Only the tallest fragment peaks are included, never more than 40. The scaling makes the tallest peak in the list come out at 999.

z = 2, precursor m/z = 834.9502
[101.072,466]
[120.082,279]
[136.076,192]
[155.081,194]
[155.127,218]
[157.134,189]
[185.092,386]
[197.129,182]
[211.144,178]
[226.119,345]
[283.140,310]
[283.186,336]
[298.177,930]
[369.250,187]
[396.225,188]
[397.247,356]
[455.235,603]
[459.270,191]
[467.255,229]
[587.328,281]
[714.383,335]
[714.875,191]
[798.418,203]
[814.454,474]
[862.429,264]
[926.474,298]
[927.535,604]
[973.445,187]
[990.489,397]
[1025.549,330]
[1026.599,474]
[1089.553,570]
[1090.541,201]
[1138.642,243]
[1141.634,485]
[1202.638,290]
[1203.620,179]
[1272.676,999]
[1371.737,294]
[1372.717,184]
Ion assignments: {"101.072": "Q immonium", "120.082": "F immonium", "155.127": "y1", "157.134": "a2", "226.119": "internal-AGP", "283.140": "internal-GPQ", "283.186": "y3", "396.225": "internal-GPQL", "455.235": "y5", "714.383": "y13++", "862.429": "y8", "973.445": "y9-NH3", "990.489": "y9", "1025.549": "y10-CH4SO", "1089.553": "y10", "1138.642": "y11-CH4SO", "1202.638": "y11"}
Candidates:
- LAGPQLVQM(+15.99)FIGDGAK(+8.01), probability 99%
Elemental formula: C68[13C]6H121N17[15N]2O22S; Error: +3.7 ppm; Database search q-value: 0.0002; Protein: 26S proteasome regulatory subunit 6A (PSMC3, P17980); Residues: 251-266; Observed mass: 1667.886 Da; Residues the ladder does not order: L1-G3, P4-Q5, M9-I11, G12-D13, G14-A15

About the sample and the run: Organism: Homo sapiens. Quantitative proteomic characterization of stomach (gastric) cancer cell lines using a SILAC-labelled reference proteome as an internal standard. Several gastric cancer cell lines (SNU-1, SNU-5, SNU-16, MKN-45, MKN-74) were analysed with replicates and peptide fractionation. The sample: strain: SNU-1; material: cells; health: stomach cancer; fraction: fraction 7. The digesting enzyme was trypsin. Fragmentation by HCD; spectra measured on Q Exactive.